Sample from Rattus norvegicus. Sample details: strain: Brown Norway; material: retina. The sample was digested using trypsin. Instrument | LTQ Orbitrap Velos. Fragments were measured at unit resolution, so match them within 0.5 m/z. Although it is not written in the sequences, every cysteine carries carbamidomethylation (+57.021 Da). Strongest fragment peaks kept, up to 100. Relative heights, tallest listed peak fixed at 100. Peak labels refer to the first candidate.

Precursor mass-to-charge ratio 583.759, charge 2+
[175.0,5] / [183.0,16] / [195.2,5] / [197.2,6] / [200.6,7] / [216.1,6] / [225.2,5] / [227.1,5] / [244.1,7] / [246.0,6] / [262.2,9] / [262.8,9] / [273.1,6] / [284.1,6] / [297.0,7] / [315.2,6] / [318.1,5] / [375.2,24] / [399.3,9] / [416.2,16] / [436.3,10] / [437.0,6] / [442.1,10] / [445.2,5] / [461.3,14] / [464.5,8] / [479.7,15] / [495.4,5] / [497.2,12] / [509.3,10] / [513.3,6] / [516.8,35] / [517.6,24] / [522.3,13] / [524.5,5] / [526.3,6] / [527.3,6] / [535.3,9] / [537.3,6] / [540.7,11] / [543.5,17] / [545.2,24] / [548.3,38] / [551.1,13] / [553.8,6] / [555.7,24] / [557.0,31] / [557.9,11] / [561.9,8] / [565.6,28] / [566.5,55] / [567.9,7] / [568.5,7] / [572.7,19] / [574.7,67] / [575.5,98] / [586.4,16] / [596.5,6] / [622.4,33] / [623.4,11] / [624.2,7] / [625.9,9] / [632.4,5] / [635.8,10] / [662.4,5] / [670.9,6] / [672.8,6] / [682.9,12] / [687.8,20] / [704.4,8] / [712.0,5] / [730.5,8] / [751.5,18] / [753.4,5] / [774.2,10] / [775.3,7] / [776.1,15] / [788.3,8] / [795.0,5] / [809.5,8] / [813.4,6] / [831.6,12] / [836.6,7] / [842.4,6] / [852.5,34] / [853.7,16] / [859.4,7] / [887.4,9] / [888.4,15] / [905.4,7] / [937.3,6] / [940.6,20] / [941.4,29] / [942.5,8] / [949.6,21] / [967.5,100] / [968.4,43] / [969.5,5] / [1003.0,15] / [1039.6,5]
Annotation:
mz,ion
244.1,y2-H2O
262.2,y2
315.2,b3
375.2,y3
399.3,b4-NH3
416.2,b4
527.3,b5-H2O
535.3,y4
545.2,b5
548.3,y9 2+
574.7,precursor-H2O 2+
622.4,y5
623.4,y5 M+1
632.4,b6
751.5,y6
852.5,y7
853.7,y7 M+1
887.4,b8-H2O
888.4,b8-NH3
905.4,b8
967.5,y8
968.4,y8 M+1
Candidate: AQDTESCLSR - 0.99
Mods: only the fixed ones
Calculated mass: 1165.5034 Da
Intensity explained: 35%
Bonds covered: 8 of 9
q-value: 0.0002
From protein: Isoform 2 of C-terminal-binding protein 2 (Ctbp2, Q9EQH5-2)